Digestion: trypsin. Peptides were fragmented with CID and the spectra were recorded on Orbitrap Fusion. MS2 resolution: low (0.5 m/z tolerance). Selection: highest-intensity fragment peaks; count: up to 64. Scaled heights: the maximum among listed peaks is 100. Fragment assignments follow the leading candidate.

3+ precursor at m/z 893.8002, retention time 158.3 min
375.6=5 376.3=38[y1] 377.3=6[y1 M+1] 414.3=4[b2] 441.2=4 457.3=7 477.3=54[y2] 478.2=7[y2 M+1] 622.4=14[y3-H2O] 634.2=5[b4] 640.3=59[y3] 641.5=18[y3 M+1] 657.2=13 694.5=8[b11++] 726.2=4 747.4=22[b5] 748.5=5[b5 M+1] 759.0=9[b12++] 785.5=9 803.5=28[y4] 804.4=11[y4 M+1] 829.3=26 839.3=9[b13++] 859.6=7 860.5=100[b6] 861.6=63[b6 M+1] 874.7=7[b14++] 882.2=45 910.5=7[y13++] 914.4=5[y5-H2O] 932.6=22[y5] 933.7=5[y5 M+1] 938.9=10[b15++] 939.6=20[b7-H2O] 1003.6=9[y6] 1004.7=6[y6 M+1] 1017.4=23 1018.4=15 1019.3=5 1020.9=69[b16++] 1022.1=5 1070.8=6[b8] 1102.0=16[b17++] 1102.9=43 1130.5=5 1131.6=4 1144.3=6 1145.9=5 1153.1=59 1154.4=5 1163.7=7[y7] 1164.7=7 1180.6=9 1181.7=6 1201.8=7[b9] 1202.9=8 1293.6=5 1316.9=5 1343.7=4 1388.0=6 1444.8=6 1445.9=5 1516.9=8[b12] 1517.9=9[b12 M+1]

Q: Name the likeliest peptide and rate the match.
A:
#1 (+229.16)-AIGYIIPLMDAEC(+57.02)AEYYTK(+229.16) | 0.99

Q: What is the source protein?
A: Splicing factor 3B subunit 1 (PAPYR_8984, A0ABQ8UEZ7), residues 289 to 307.

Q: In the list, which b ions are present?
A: b2, b4, b5, b6, b8, b9, b11, b12, b13, b14, b15, b16 and b17.